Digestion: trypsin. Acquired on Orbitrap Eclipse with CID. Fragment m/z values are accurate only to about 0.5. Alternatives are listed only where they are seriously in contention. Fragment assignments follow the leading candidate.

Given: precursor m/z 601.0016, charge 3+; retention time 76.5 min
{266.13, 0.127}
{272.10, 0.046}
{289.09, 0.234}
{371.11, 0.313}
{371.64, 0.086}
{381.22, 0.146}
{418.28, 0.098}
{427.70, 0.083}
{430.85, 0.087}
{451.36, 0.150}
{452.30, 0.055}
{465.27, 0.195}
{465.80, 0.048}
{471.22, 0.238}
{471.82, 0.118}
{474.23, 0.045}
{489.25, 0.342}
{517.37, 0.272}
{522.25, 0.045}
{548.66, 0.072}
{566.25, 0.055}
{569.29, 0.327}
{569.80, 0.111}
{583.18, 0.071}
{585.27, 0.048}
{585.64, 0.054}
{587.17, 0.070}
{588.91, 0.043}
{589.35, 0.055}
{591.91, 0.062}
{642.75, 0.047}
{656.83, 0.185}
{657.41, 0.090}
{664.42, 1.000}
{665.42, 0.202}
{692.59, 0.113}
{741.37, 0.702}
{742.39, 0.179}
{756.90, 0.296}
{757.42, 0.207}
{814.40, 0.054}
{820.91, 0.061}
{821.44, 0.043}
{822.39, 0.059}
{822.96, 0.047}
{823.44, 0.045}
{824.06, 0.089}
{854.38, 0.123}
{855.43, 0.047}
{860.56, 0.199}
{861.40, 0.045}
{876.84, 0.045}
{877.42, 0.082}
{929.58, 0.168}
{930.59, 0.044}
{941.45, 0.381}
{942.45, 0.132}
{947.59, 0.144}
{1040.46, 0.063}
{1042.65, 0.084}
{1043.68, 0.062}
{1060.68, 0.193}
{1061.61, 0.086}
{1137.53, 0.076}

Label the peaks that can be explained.
y2 +NR: 289.09
y4 +AE: 489.25
y6 +HD: 741.37
y6 2+: 371.11
y7 +I: 854.38
y7 2+: 427.70
y8 +S: 941.45
y9 +V: 1040.46
y10 +P: 1137.53
y10 2+: 569.29
y11 2+ +F: 642.75
b2 +[TMTpro]-IV: 517.37
b3 +F: 664.42
b4 2+ +P: 381.22
b5 +V: 860.56
b5 2+: 430.85
b6 +S: 947.59
b6 2+: 474.23
b7 +I: 1060.68
b9 2+ +HD: 656.83
b11 2+ +AE: 756.90
y2-NH3: 272.10
y5-NH3: 587.17
b6-H2O: 929.58
b6-H2O 2+: 465.27
b7-H2O: 1042.65
b1 or y3: 418.28
y8 2+ or y4-H2O: 471.22
b10 2+ or y12 2+: 692.59
b3 isotope: 665.42
y6 isotope: 742.39
y7 isotope: 855.43
b5 isotope: 861.40
b6-H2O isotope: 930.59
y8 isotope: 942.45
b7-H2O isotope: 1043.68
b7 isotope: 1061.61

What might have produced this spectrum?
[TMTpro]-IVFPVSIHDAENR
Est. probability: 99%